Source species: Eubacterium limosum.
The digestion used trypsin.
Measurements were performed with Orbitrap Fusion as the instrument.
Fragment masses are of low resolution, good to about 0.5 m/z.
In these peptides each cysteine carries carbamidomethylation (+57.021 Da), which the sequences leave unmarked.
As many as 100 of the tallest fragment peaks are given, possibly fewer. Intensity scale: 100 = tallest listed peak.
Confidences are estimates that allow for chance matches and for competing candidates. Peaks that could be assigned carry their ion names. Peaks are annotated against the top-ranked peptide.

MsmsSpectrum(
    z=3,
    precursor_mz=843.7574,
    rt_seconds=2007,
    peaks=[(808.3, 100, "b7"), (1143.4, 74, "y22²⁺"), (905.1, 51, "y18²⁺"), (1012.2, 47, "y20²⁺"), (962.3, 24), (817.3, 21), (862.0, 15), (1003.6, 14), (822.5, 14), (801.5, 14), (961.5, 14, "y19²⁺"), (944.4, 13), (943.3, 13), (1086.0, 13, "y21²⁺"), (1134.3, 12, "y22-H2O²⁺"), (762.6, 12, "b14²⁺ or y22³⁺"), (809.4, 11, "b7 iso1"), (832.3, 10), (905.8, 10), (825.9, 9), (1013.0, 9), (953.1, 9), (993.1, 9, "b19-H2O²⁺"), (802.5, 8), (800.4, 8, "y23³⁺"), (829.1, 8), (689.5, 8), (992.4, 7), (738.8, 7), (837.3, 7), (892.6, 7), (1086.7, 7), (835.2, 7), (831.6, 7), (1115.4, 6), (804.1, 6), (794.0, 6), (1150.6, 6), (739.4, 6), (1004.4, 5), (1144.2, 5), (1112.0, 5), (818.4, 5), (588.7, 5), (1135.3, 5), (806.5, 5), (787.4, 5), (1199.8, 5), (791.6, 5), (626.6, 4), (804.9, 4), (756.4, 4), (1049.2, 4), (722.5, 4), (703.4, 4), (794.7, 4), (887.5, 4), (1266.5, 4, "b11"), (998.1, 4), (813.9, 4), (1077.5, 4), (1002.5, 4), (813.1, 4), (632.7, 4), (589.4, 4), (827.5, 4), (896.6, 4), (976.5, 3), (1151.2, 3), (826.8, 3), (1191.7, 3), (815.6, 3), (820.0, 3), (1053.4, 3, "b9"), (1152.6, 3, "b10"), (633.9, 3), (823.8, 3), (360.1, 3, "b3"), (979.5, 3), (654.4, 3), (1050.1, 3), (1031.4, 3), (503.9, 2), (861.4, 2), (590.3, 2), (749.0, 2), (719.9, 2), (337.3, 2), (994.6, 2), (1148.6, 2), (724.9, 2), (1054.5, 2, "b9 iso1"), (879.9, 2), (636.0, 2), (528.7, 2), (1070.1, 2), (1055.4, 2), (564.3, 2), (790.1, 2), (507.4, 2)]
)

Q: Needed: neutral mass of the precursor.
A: 2528.250 Da = 3 × (m/z − 1.00728).

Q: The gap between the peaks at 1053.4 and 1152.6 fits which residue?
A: Difference 99.2, in line with valine (V) (residue mass 99.1).

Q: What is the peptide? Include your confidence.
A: MIDFTLSNMVNSGISHVGVVGSHK
Chance of being right: 0.99

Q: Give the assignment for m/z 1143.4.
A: m/z 1143.4 represents y22²⁺, namely the last 22 residues (DFTLSNMVNSGISHVGVVGSHK), charge 2+.

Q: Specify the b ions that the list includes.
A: b3, b7, b9, b10 and b11.

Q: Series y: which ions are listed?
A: y18, y19, y20, y21, y22 and y23.

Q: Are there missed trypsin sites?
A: No site was missed.